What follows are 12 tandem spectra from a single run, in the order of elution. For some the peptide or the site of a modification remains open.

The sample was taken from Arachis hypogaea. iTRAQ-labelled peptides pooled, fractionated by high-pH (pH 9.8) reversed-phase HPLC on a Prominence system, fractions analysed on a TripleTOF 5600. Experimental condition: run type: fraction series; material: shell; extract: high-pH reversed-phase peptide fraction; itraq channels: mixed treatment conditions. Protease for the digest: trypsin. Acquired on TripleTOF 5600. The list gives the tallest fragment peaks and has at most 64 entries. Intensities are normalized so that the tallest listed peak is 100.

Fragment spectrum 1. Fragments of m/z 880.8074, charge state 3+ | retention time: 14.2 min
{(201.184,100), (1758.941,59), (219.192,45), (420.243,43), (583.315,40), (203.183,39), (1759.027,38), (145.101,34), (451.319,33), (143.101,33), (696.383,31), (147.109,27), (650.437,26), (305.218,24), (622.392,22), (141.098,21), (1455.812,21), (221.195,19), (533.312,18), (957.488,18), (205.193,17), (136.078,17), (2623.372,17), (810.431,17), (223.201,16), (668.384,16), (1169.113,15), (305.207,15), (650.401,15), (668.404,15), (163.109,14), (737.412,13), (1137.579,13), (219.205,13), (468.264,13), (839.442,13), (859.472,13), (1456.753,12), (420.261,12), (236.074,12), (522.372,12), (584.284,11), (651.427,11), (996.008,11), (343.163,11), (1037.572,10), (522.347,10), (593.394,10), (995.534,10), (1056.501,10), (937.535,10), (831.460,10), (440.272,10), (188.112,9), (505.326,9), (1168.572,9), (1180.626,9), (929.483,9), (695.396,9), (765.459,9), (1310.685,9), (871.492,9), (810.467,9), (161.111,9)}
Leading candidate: (+304.21)-YDLNFK(+304.21)EENNN(+0.98)GAAK(+304.21)
Confidence in the match: more likely than not
Close rivals: (+304.21)-YDLNFK(+304.21)EEN(+0.98)NNGAAK(+304.21) - less likely; (+304.21)-YDLNFK(+304.21)EENN(+0.98)NGAAK(+304.21) - less likely
Assigned peaks for the leading candidate:
136.078,immonium Y
440.272,a1
451.319,y1
505.326,y2-NH3
522.347,y2
593.394,y3
668.384,a3
695.396,b6++
696.383,b3
810.431,b4
929.483,b10-H2O++
957.488,b5
996.008,b11++

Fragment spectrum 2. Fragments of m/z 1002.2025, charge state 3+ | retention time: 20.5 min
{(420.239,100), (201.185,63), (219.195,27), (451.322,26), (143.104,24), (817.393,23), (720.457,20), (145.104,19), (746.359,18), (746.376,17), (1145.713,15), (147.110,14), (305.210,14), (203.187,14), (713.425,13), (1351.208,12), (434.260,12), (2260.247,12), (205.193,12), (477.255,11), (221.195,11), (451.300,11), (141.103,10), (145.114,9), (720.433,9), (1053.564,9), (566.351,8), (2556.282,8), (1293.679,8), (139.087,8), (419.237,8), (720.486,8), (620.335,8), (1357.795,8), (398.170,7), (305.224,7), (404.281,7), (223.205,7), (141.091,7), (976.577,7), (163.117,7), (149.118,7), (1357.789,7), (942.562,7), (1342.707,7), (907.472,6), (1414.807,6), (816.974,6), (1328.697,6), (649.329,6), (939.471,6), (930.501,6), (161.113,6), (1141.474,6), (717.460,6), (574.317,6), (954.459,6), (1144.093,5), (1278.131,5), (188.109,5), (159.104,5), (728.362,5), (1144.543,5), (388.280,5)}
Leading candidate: (+304.21)-N(+0.98)GPGNALTNLDSSTPDK(+304.21)FDK(+304.21)
Confidence in the match: highly likely
Precursor error: -2.0 ppm; Bond coverage: 10 of 19; Taxon: Arachis hypogaea; Residues whose order the peaks leave open: G4-N5, A6-D11, S12-T14, P15-D16
Assigned peaks:
420.239,b1
451.322,y1
477.255,b2
566.351,y2
574.317,b3
713.425,y3
728.362,b5-NH3
816.974,y9++
1145.713,y4
1357.795,y6
2260.247,y15

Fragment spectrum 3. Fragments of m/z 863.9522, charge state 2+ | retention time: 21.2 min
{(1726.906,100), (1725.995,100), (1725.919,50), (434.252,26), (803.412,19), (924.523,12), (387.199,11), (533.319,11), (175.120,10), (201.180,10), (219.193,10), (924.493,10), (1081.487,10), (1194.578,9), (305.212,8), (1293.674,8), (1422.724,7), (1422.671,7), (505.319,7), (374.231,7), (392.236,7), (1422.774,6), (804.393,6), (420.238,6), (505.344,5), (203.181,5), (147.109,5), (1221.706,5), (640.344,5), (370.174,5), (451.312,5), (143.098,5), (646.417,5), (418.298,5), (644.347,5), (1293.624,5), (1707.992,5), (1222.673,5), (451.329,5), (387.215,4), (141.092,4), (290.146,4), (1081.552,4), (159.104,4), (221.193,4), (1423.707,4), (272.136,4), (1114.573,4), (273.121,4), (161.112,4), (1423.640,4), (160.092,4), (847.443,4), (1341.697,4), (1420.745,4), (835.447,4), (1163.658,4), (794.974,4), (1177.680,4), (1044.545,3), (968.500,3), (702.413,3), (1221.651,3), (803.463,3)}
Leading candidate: (+304.21)-EVIYDYGPVPN(+0.98)R
Confidence in the match: almost certain
Precursor error: +1.0 ppm; Bond coverage: 8 of 11; Residues whose order the peaks leave open: Y4-D5, G7-V9
Assigned peaks:
175.120,y1
272.136,y2-H2O
273.121,y2-NH3
290.146,y2
305.212,intact tag
370.174,y3-NH3
387.199,y3
434.252,b1
505.319,a2
533.319,b2
640.344,y6
646.417,b3
803.412,y7
924.493,b5
1081.487,y9
1194.578,y10
1293.624,y11

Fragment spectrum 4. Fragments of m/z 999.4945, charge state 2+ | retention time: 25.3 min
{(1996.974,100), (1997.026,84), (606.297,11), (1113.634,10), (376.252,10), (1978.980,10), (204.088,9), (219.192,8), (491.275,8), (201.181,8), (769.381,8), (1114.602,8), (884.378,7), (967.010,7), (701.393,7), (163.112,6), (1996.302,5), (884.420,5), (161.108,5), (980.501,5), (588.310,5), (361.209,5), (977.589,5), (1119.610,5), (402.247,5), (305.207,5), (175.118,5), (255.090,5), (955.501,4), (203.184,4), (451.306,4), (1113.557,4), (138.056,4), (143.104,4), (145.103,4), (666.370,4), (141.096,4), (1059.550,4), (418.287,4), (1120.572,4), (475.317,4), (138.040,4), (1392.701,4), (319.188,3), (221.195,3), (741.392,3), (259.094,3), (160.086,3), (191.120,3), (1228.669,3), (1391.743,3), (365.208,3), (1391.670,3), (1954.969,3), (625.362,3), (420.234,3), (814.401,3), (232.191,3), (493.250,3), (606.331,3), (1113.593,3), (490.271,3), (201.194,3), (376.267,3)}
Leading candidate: (+304.21)-ADDYN(+0.98)ANNIIGENLR isolated at M+1
Confidence in the match: about even
Close rivals: (+304.21)-ADDYNAN(+0.98)NIIGENLR isolated at M+1 - less likely; (+304.21)-ADDYN(+0.98)AN(+0.98)NIIGENLR - less likely; (+304.21)-ADDYN(+0.98)ANN(+0.98)IIGENLR - less likely
Taxon: Arachis hypogaea
Assigned peaks for the leading candidate:
175.118,y1
376.252,b1
402.247,y3
491.275,b2
588.310,y5
606.297,b3
701.393,y6
769.381,b4
884.378,b5
1113.593,y10
1114.602,y10 isotope
1391.670,y12
1996.974,parent

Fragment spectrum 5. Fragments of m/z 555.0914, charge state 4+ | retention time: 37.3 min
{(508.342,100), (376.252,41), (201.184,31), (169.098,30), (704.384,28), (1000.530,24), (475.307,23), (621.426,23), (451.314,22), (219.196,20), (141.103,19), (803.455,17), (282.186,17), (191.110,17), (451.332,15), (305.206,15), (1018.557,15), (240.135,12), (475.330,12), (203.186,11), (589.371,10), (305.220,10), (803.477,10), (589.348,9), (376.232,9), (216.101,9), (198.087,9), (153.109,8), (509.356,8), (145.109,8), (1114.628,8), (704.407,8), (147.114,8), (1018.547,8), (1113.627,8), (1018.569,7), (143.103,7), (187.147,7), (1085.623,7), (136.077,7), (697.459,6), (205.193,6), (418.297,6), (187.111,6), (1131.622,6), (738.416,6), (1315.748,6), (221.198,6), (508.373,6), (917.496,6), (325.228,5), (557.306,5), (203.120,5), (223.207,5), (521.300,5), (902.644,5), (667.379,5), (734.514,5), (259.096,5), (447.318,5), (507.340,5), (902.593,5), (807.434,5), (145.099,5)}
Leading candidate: (+304.21)-AVNN(+0.98)VNTIIAPALIGK(+304.21)
Confidence in the match: more likely than not
Close rivals: (+304.21)-AVN(+0.98)NVNTIIAPALIGK(+304.21) - less likely
Positional isomers that this scan does not fully resolve.
Assigned peaks for the leading candidate:
240.135,APA internal
376.252,b1
447.318,a2
451.314,y1
508.342,y2
589.371,b3
621.426,y3
704.384,b4
734.514,y4
803.455,b5
902.593,y6
917.496,b6
1000.530,b7-H2O
1018.547,b7
1113.627,b8-H2O
1114.628,b8-H2O isotope
1131.622,b8
1315.748,b10

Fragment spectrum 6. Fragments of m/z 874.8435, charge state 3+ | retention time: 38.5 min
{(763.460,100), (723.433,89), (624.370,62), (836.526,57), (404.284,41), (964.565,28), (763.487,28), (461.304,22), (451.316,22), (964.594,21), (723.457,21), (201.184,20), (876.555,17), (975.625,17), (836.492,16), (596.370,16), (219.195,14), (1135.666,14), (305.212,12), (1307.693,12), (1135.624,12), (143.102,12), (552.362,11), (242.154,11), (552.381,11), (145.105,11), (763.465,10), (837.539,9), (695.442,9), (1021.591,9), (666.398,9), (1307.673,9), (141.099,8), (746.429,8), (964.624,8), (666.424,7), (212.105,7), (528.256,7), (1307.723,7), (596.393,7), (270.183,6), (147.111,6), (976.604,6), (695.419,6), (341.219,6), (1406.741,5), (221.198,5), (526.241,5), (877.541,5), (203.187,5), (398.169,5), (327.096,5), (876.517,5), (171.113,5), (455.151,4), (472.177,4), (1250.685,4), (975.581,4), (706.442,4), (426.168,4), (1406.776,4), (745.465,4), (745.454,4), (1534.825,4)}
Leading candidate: (+304.21)-VGYVIQGNN(+0.98)GVAGIVLPNTK(+304.21)
Confidence in the match: highly likely
Close rivals: (+304.21)-VGYVIQGN(+0.98)NGVAGIVLPNTK(+304.21) - less likely
Positional isomers that this scan does not fully resolve.
Precursor error: +3.2 ppm; Bond coverage: 18 of 19; Taxon: Arachis hypogaea; Residues whose order the peaks leave open: A12-G13
Assigned peaks for the leading candidate:
171.113,VA internal
212.105,PN internal
270.183,GIV internal
305.212,intact tag
341.219,VIQ internal
404.284,b1
451.316,y1
461.304,b2
552.362,y2
596.370,a3
624.370,b3
666.398,y3
695.442,a4
723.433,b4
745.454,y4-H2O
746.429,y4-NH3
763.460,y4
836.526,b5
876.555,y5
964.565,b6
975.625,y6
1021.591,b7
1135.624,b8
1250.685,b9
1307.693,b10
1406.741,b11
1534.825,b13

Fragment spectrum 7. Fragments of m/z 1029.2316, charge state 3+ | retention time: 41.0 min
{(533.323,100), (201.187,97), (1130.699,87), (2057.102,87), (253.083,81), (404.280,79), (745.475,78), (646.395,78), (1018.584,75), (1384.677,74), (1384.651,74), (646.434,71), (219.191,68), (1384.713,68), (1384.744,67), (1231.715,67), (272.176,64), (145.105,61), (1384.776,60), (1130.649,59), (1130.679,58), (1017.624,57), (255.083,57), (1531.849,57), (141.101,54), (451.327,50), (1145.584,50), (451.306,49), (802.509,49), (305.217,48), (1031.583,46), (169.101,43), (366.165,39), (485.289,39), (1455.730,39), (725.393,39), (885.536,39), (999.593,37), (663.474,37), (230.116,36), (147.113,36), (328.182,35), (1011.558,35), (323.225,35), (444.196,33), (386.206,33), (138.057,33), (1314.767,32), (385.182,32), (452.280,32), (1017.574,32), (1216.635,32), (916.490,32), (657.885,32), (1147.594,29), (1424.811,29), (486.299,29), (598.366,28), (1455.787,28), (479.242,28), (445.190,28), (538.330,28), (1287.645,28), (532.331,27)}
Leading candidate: (+304.21)-VEIVGTNITTQAVAPAAN(+0.98)GGFGNLGGVPR
Confidence in the match: more likely than not
Close rivals: (+304.21)-VEIVGTNITTQAVAPAANGGFGN(+0.98)LGGVPR - less likely
Positional isomers that this scan does not fully resolve.
Taxon: Arachis hypogaea
Assigned peaks for the leading candidate:
272.176,y2
386.206,GTNI internal
404.280,b1
485.289,y5
533.323,b2
598.366,y6
646.395,b3
745.475,b4
802.509,b5
885.536,b6-H2O
916.490,y9
999.593,b7-H2O
1017.574,b7
1130.679,b8
1145.584,y12
1231.715,b9
1287.645,y14
1314.767,b10-H2O
1384.713,y15
1455.730,y16
1531.849,b12

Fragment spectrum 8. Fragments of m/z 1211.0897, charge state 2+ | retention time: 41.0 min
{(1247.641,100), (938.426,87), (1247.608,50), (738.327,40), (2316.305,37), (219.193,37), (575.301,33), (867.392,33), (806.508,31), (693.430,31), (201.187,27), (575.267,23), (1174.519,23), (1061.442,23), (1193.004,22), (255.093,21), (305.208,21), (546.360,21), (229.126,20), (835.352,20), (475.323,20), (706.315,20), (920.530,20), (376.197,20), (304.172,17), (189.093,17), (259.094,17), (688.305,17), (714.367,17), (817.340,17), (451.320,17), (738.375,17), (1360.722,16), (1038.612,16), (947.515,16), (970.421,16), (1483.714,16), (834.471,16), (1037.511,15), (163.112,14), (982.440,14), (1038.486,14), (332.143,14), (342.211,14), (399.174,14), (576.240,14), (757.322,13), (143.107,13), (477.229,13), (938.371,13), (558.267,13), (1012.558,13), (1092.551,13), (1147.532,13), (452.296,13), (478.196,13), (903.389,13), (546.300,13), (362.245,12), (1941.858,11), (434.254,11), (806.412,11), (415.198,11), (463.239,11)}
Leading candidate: LDFQSDEPELPLVAEYPSSER
Confidence in the match: more likely than not
Assigned peaks:
478.196,DFQS internal
688.305,b6-H2O
706.315,b6
738.327,y6
817.340,b7-H2O
835.352,b7
867.392,y7
938.426,y8
1037.511,y9
1061.442,b9
1174.519,b10
1247.641,y11
1360.722,y12
1483.714,b13

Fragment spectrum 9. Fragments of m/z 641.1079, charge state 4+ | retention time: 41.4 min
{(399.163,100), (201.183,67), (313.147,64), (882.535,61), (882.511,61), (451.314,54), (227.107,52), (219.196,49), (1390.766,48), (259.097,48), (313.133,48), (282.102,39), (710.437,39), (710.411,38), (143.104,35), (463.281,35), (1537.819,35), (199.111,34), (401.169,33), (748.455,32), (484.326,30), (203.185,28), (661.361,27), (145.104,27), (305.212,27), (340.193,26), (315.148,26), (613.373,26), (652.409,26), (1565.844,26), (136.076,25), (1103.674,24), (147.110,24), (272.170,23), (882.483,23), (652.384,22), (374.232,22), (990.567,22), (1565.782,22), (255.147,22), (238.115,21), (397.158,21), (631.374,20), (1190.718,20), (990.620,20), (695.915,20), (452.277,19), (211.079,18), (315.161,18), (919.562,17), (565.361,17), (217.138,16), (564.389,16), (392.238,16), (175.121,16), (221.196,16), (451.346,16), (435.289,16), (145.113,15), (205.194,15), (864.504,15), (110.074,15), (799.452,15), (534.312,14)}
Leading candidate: (+304.21)-GFEDTRIPTPFIATPELVPR isolated at M+1
Confidence in the match: highly likely
Bond coverage: 8 of 19; Residues whose order the peaks leave open: G1-T9, P10-F11, A13-T14, L17-V18
Assigned peaks:
175.121,y1
255.147,y2-NH3
272.170,y2
305.212,intact tag
484.326,y4
613.373,y5
661.361,b9++
710.411,y6
864.504,y8-H2O
882.511,y8
1565.844,b11

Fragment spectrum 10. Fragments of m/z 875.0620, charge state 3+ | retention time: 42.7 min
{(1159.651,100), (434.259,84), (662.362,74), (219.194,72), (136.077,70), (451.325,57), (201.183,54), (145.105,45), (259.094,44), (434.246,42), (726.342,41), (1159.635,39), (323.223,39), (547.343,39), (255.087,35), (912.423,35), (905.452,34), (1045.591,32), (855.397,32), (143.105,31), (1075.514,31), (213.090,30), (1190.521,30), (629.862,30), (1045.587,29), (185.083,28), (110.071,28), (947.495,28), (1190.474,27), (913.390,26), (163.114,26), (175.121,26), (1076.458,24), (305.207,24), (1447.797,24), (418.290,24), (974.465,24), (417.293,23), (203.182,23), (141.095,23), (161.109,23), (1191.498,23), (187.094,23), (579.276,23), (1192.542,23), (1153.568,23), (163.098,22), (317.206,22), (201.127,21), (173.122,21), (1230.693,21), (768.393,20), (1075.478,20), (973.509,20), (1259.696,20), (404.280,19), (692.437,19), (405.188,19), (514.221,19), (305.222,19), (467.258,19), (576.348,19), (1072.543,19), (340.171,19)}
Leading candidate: (+304.21)-EIDQDN(+0.98)DGQIDYGEFAAMMR
Confidence in the match: more likely than not
Close rivals: (+304.21)-EIDQDNDGQIDYGEFAAMMR isolated at M+1 - less likely
The extra dalton could be deamidation or an isotope peak.
Assigned peaks for the leading candidate:
136.077,immonium Y
175.121,y1
434.259,b1
547.343,b2
579.276,y5
662.362,b3
726.342,y6
855.397,y7
905.452,b5
912.423,y8
1075.478,y9
1190.474,y10
1192.542,b8

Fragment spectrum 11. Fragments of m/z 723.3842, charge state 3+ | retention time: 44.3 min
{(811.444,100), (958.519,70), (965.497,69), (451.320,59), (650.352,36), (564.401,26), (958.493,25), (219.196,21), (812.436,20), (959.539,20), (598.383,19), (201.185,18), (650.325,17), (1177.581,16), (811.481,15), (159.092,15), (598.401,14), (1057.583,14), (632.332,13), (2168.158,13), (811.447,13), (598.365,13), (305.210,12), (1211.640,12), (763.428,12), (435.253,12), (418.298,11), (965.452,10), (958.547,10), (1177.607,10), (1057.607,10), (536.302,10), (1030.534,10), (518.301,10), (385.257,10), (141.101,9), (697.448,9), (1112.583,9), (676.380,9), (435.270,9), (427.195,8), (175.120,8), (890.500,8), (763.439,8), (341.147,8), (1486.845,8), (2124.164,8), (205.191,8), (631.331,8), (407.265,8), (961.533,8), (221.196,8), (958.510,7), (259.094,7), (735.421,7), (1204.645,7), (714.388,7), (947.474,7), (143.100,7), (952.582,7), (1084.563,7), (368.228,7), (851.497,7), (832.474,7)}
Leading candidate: (+304.21)-LQ(+0.98)ESERESSSLVETLR
Confidence in the match: about even
Close rivals: (+304.21)-QDSGSFRRHSYSAPLR - less likely
The fragments do not clearly separate these candidates.
Assigned peaks for the leading candidate:
175.120,y1
418.298,b1
518.301,y4
676.380,b3
735.421,a4
763.428,b4
1030.534,b6-H2O
1177.607,b7
2168.158,parent

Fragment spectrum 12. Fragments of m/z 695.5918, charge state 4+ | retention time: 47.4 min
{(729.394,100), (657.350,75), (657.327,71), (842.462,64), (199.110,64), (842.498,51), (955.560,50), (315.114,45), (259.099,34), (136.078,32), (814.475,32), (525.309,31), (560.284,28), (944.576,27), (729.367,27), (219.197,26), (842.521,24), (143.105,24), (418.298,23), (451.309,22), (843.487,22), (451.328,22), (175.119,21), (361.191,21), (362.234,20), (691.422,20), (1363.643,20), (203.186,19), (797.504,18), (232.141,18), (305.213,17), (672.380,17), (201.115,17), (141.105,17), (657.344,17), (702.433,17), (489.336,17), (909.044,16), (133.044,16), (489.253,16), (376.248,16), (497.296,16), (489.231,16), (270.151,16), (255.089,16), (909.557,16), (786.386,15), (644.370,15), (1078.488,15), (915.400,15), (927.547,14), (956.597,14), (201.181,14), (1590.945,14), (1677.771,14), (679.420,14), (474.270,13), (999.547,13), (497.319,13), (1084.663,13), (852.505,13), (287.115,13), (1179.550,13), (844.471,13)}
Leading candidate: (+304.21)-GYFGLIFPGC(+57.02)PSTYEEPAQQ(+0.98)GR
Confidence in the match: highly likely
Close rivals: (+304.21)-GYFGLIFPGC(+57.02)PSTYEEPAQ(+0.98)QGR - less likely
Positional isomers that this scan does not fully resolve.
Precursor error: +4.1 ppm; Bond coverage: 12 of 21; Residues whose order the peaks leave open: Y2-G4, F7-S12, A18-Q20
Assigned peaks for the leading candidate:
133.044,immonium C(cam)
136.078,immonium Y
175.119,y1
232.141,y2
305.213,intact tag
315.114,PGC(+57.02) internal
362.234,b1
497.296,a2
560.284,y5
644.370,a3
657.327,y6
729.394,b4
786.386,y7
814.475,a5
842.462,b5
915.400,y8
955.560,b6
1078.488,y9
1179.550,y10